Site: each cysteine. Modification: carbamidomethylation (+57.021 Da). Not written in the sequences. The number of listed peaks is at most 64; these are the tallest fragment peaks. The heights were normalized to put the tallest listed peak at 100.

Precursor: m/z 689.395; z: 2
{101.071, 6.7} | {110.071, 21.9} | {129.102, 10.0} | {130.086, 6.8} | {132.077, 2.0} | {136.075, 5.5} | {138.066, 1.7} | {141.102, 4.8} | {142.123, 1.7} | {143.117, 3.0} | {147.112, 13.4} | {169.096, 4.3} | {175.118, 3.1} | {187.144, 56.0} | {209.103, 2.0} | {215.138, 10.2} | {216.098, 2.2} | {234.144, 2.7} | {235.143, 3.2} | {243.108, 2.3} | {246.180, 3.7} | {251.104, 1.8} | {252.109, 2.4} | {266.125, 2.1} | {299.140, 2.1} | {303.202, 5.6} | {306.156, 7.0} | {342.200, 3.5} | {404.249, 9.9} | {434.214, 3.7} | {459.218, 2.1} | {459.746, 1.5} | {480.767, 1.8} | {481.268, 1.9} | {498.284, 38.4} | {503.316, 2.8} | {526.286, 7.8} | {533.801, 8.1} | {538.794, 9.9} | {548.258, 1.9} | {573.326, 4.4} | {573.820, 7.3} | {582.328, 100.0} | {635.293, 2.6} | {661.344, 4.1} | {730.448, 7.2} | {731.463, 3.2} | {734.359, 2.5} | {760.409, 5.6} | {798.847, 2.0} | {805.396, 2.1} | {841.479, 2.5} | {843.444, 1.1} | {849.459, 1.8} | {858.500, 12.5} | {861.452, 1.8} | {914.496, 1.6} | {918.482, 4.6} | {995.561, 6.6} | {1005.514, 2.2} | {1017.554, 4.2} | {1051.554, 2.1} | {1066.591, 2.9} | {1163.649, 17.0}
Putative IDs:
1. TIPAHQNLVTGVK (0.99)
Modified residues: none
Formula: C61H104N18O18
Intensity explained: 79%
Backbone bonds with an ion: 10 of 12
Organism: Homo sapiens
Ion assignments: y1 147.112, y2 246.180, y3 303.202, y4 404.249, y5 503.316, y7 730.448, y8 858.500, y9 995.561, y9^2+ 498.284, y10 1066.591, y10^2+ 533.801, y11 1163.649, y11^2+ 582.328, b2 215.138, y1-H2O 129.102, y1-NH3 130.086, y8-NH3 841.479, y11-H2O^2+ 573.326, y11-NH3^2+ 573.820, a2 187.144, internal PA-CO 141.102, internal PA 169.096, internal AH 209.103, internal QN 243.108, internal HQ 266.125, internal PAH 306.156, internal PAHQ 434.214, internal PAHQN 548.258, imm(Q) 101.071, imm(H) 110.071

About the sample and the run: The sample under study is from Homo sapiens. Conditions of this sample: strain: K562; treatment: none (nuclear proteome); extract: nuclear extract, FASP digest; method: label-free, SAX fractionation; fraction: SAX pH 11. Fragmentation was done with HCD.